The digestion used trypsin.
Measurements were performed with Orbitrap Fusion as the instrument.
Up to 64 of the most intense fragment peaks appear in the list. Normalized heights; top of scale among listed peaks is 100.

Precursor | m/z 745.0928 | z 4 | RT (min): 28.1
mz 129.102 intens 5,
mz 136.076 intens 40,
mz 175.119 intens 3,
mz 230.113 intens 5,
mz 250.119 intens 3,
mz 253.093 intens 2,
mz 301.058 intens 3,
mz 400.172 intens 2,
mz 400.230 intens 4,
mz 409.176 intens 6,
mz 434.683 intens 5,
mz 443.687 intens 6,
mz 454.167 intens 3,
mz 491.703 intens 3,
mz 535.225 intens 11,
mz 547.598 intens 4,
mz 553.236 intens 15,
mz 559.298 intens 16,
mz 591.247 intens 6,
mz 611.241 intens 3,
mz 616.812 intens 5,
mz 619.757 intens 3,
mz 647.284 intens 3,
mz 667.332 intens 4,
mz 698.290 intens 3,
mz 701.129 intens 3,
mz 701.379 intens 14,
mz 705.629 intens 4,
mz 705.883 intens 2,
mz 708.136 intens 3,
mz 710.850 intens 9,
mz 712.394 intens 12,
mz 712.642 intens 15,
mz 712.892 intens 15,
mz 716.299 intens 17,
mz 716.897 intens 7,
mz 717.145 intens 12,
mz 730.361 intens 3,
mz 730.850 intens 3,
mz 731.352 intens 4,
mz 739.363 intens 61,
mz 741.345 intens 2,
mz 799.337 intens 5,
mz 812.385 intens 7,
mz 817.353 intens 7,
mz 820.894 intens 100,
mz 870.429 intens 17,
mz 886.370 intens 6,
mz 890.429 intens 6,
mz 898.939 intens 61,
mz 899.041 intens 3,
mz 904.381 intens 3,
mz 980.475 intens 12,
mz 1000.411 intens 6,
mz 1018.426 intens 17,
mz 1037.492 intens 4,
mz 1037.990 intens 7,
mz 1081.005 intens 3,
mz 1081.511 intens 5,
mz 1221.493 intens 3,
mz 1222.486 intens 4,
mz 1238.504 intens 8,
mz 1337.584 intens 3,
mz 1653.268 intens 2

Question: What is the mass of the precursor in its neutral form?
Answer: Multiplying (m/z − 1.00728) by 4 gives a neutral mass of 2976.342 Da.

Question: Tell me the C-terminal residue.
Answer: Residue: arginine (R).

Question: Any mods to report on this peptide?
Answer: Negative.

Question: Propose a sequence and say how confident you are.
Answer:
1. HDNSVYTSNYGVYGSTDMSSQRKPQR [firm, 99%]

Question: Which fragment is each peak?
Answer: 820.894 (y14++); 739.363 (y13++); 898.939 (y16++); 136.076 (immonium Y); 716.299 (b6+); 870.429 (y15++); 1018.426 (b9+); 559.298 (y9++); 553.236 (b5+); 980.475 (y17++); 535.225 (b5-H2O+); 710.850 (y12++); 1238.504 (b11+); 1037.990 (y18++ 13C); 817.353 (b7+); 812.385 (y14-NH3++); 591.247 (b10++); 886.370 (b8-H2O+); 890.429 (y16-NH3++); 409.176 (b7++); 1000.411 (b9-H2O+); 443.687 (b8-H2O++); 1081.511 (y19++ 13C); 799.337 (b7-H2O+); 616.812 (y10++); 667.332 (y11++); 400.230 (y3+); 731.352 (y13-NH3++ 13C); 1037.492 (y18++); 547.598 (y14+++); 454.167 (b4+); 730.850 (y13-NH3++); 619.757 (b11++); 175.119 (y1+); 1081.005 (y19++); 904.381 (b8+); 611.241 (b11-NH3++); 1337.584 (b12+); 730.361 (y13-H2O++); 698.290 (b6-H2O+); 400.172 (b7-H2O++); 253.093 (b2+)